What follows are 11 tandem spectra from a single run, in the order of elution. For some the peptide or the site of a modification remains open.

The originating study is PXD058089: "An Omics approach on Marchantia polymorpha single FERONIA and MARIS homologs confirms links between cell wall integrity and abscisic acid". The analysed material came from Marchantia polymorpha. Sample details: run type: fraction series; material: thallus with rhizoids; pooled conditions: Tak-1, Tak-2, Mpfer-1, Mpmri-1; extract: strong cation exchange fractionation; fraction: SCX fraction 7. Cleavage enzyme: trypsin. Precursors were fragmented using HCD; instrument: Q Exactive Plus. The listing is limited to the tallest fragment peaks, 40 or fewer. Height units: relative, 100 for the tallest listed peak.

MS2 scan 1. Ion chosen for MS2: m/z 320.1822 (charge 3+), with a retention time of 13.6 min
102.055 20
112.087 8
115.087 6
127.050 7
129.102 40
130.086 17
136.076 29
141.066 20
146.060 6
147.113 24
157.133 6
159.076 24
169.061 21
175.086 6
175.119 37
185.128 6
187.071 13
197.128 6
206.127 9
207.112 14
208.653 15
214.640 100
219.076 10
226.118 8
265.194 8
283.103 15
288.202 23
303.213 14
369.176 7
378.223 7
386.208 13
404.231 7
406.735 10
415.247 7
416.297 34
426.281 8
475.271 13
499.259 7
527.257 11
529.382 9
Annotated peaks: immonium E 102.055, immonium R-NH3 112.087, y1-H2O 129.102, y1-NH3 130.086, y1 147.113, y3++ 208.653, y4++ 265.194, y2 303.213, y3 416.297, y4 529.382
What it could be:
#1 NEEGILRK, 0.60
#2 DQEGLKIR, 0.35

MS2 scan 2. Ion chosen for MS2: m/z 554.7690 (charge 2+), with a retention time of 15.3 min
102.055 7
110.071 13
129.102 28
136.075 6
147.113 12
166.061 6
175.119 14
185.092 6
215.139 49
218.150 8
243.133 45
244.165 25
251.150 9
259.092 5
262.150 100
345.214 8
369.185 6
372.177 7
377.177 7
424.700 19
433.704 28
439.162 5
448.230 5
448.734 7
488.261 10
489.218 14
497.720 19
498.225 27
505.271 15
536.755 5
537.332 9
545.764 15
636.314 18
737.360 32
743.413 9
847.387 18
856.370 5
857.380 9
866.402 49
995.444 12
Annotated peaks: immonium E 102.055, y1 175.119, a2 215.139, b2 243.133, int EE 259.092, y2 262.150, y6++ 369.185, b3 372.177, y3 377.177, y7-H2O++ 424.700, y7++ 433.704, y8-H2O++ 489.218, y8++ 498.225, y4 505.271, parent-H2O++ 545.764, y5 636.314, y6 737.360, b7 847.387, y7 866.402, y8 995.444
What it could be:
#1 LEETMKDSR, 0.99
Elemental formula: C44H77N13O18S; Bonds covered: 8 of 8; Order taken from the database: none

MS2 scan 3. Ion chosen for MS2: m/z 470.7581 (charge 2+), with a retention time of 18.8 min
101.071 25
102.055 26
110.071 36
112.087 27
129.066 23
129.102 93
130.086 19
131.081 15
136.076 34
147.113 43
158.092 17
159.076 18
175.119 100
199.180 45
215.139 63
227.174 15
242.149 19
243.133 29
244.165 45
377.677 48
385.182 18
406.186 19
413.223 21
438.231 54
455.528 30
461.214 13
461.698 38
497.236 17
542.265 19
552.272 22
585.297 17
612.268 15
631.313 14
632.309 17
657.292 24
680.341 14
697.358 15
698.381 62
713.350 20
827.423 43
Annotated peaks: immonium E 102.055, immonium H 110.071, y1-H2O 129.102, y1-NH3 130.086, y1 147.113, a2 215.139, b2 243.133, b5 552.272, y6 698.381, y7 827.423
What it could be:
#1 LEATHLEK, 0.98
Elemental formula: C41H69N11O14; Bonds covered: 4 of 7; Order taken from the database: A3-H5, L6-E7

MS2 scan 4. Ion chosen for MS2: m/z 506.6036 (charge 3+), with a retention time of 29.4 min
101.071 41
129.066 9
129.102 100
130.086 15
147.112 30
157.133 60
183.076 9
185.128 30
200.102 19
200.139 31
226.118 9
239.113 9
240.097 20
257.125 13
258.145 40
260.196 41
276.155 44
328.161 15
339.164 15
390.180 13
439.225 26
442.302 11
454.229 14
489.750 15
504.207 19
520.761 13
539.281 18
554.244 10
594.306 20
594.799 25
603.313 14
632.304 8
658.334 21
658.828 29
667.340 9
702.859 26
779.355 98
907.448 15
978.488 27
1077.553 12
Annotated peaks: immonium Q 101.071, y1-H2O 129.102, y1-NH3 130.086, y1 147.112, a2 157.133, b2 185.128, int AQ 200.102, int AK 200.139, int PQ 226.118, int QQ 257.125, y2-H2O 258.145, y2 276.155, int AQQ 328.161, y6++ 390.180, y7++ 454.229, y8++ 489.750, int PQYD 504.207, y9++ 539.281, y4 554.244, y10-H2O++ 594.306, y10-NH3++ 594.799, y10++ 603.313, y11-H2O++ 658.334, y11-NH3++ 658.828, y11++ 667.340, y12++ 702.859, y6 779.355, y7 907.448, y8 978.488, y9 1077.553
What it could be:
#1 LAQQVAKPQYDEK, 0.99
Elemental formula: C67H108N18O22; Bonds covered: 10 of 12; Order taken from the database: P8-Q9, Y10-D11

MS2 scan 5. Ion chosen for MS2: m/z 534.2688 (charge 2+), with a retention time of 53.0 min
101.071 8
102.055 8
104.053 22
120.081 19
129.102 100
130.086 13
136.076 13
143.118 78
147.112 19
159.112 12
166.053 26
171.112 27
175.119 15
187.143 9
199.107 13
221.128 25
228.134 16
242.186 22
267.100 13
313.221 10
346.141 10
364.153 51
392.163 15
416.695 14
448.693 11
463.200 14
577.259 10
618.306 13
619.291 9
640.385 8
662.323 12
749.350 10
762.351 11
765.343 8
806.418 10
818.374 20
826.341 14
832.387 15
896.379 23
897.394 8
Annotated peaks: y1-CH4SO 102.055, immonium M 104.053, immonium F 120.081, y1 166.053, b2 242.186, y2 267.100, b3 313.221, y3-H2O 346.141, y3 364.153, int PFM(ox) 392.163, int APFM(ox) 463.200, y7-CH4SO 762.351, y7 826.341
What it could be:
#1 LKAPFM(ox)PTM(ox), 0.99
Elemental formula: C48H78N10O13S2; Bonds covered: 5 of 8; Order taken from the database: L1-K2, P4-M6

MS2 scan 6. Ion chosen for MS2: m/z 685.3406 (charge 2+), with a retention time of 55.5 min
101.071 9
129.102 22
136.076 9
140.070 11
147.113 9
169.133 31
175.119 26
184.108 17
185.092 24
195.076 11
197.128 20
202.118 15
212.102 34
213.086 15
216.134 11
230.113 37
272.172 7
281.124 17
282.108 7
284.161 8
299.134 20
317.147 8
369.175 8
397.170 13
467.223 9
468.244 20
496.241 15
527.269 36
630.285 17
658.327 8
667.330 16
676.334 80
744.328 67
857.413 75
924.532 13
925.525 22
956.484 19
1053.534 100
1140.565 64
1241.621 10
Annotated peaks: a1 101.071, immonium Y 136.076, int PV-CO 169.133, y1 175.119, int SP 185.092, int PV 197.128, a2 202.118, b2-H2O 212.102, b2-NH3 213.086, b2 230.113, int SPV 284.161, b3-H2O 299.134, b3 317.147, b4-NH3 397.170, y3 467.223, b5-NH3 496.241, y8++ 527.269, y4 630.285, parent-H2O++ 676.334, y5 744.328, y6 857.413, y7 956.484, y8 1053.534, y9 1140.565, y10 1241.621
What it could be:
#1 QTSPVINYYER, 0.99
Elemental formula: C61H92N16O20; Bonds covered: 9 of 10; Order taken from the database: Y9-E10

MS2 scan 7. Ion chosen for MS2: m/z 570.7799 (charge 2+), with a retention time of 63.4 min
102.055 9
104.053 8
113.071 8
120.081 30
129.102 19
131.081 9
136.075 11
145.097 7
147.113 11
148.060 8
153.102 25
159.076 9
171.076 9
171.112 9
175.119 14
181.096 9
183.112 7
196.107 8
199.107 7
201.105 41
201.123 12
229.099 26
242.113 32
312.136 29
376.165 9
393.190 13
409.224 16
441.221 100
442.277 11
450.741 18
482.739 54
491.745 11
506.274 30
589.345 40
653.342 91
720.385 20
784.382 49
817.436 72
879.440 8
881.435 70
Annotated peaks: immonium M 104.053, immonium F 120.081, a2 131.081, b2 159.076, int TP-CO 171.112, y1 175.119, int TP-H2O 181.096, int TP 199.107, int PM-CO 201.105, int PM 229.099, b3-H2O 242.113, y3-NH3 376.165, y3 393.190, y7-CH4SO++ 409.224, y7++ 441.221, y4-CH4SO 442.277, y8-H2O++ 482.739, y8++ 491.745, y4 506.274, y5-CH4SO 589.345, y5 653.342, y6-CH4SO 720.385, y6 784.382, y7-CH4SO 817.436, y7 881.435
What it could be:
#1 ASTPMFLM(ox)AR, 0.99
Elemental formula: C49H81N13O14S2; Bonds covered: 7 of 9; Order taken from the database: A1-S2, M8-A9

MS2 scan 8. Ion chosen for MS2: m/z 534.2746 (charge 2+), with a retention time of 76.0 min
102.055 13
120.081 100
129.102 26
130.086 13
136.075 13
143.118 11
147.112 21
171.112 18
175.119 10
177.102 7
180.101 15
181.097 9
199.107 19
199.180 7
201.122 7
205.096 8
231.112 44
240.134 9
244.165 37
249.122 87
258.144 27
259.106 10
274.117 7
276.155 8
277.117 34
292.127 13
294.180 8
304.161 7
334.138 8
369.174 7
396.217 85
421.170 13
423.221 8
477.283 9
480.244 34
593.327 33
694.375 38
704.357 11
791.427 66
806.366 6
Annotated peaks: a1 102.055, immonium F 120.081, y1-H2O 129.102, y1-NH3 130.086, int IG-CO 143.118, y1 147.112, int IG 171.112, int GF-CO 177.102, int PT-H2O 181.097, int PT 199.107, int GF 205.096, a2 249.122, y2-H2O 258.144, b2-H2O 259.106, y2 276.155, b2 277.117, int GFE 334.138, y7++ 396.217, y3 423.221, y4 480.244, y5 593.327, y6 694.375, y7 791.427
What it could be:
#1 EFPTIGFEK, 0.99
Elemental formula: C51H74N10O15; Bonds covered: 7 of 8; Order taken from the database: E1-F2

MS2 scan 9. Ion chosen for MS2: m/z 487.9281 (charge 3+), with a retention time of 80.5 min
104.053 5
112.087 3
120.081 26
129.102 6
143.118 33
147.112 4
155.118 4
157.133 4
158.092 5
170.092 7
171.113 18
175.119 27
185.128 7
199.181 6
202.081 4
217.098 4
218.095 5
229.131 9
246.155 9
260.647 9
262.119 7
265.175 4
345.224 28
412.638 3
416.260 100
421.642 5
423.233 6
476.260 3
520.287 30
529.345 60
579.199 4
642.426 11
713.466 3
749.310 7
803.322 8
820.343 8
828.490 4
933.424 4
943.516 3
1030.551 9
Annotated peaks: immonium R-NH3 112.087, immonium F 120.081, a2 143.118, int AL-CO 157.133, y1-NH3 158.092, b2 171.113, y1 175.119, int AL 185.128, int NS 202.081, y2-NH3 229.131, y2 246.155, int FN 262.119, y5++ 265.175, y3 345.224, y4 416.260, y5 529.345, y6 642.426, y7 713.466, b7 749.310, b8-NH3 803.322, b8 820.343, y8 828.490, b9 933.424, y9 943.516, y10 1030.551
What it could be:
#1 AVFNSDDALIAVAR, 0.99
Elemental formula: C64H104N18O21; Bonds covered: 11 of 13; Order taken from the database: A1-V2, F3-N4

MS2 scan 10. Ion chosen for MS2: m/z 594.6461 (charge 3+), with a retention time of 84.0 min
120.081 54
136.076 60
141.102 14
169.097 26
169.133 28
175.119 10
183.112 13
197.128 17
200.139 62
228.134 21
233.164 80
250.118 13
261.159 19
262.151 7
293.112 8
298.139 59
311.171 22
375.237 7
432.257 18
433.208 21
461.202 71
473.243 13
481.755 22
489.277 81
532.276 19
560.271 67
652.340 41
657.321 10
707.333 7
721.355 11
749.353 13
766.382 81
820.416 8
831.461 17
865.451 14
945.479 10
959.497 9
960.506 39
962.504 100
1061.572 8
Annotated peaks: immonium F 120.081, immonium Y 136.076, int PA-CO 141.102, int PA 169.097, int VP-CO 169.133, y1 175.119, int VP 197.128, int GGL 228.134, a2 233.164, b2 261.159, y2 262.151, int EY 293.112, int PAE 298.139, int PVN 311.171, y3 375.237, y4 432.257, int PAEY 461.202, y9-NH3++ 473.243, y9++ 481.755, y5 489.277, int PAEYV 560.271, y6 652.340, int PAEYVP 657.321, b6 721.355, y7-NH3 749.353, y7 766.382, b7 820.416, y8 865.451, y9-NH3 945.479, y9 962.504, y10 1061.572
What it could be:
#1 FIPAEYVPVNYGGLSR, 0.99
Elemental formula: C84H124N20O23; Bonds covered: 11 of 15; Order taken from the database: F1-I2, P3-Y6

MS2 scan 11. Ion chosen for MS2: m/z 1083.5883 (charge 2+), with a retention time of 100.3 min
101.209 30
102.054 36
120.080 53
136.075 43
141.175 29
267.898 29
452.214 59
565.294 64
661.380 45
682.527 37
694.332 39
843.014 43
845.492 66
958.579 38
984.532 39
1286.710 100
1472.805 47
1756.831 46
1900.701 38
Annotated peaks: immonium E 102.054, b5 452.214, b6 565.294, y7 661.380, b7 694.332, y9 845.492, y10 958.579, y21++ 984.532, y14 1286.710, y16 1472.805
What it could be:
#1 (pyro)-QSPGVLESVGDGVIALSSGVLAK, 0.90
Elemental formula: C95H160N24O33; Bonds covered: 8 of 22; Order taken from the database: Q1-S2, P3-V5, S8-V9, G10-V13, A15-L16, S17-K23